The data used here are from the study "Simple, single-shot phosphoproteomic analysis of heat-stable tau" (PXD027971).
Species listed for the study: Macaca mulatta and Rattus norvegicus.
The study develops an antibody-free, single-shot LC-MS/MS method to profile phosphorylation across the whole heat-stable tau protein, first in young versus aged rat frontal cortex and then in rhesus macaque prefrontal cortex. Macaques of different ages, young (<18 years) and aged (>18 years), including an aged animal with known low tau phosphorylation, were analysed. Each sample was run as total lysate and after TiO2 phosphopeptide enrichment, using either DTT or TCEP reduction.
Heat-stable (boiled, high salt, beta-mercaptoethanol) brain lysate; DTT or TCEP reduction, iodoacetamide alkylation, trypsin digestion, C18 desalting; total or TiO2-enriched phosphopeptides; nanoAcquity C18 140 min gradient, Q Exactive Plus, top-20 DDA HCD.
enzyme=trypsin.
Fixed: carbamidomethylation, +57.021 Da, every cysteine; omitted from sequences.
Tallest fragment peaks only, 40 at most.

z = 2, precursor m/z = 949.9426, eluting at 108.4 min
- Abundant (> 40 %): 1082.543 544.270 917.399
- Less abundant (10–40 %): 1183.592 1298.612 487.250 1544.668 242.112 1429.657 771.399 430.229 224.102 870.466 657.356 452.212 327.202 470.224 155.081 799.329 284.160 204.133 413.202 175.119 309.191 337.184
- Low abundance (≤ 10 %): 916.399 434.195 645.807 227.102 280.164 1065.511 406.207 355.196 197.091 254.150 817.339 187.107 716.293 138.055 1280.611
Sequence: GPSLDMDTPDVNIGGPEGK
Probability correct: 99%
Could also be: none
Molecular formula: C79H127N21O31S
Calculated mass: 1897.8728 Da
Mass error: -1.1 ppm
Backbone bonds with an ion: 14 of 18
Observed mass: 1897.871 Da
Assignments:
155.081  b2
187.107  y2-NH3
204.133  y2
224.102  b3-H2O
227.102  internal-PE
242.112  b3
327.202  a4
337.184  b4-H2O
355.196  b4
413.202  y4-NH3
430.229  y4
452.212  b5-H2O
470.224  b5
487.250  y5
544.270  y6
657.356  y7
716.293  b7
771.399  y8
799.329  b8-H2O
817.339  b8
870.466  y9
1065.511  y11-NH3
1082.543  y11
1183.592  y12
1280.611  y13-H2O
1298.612  y13
1429.657  y14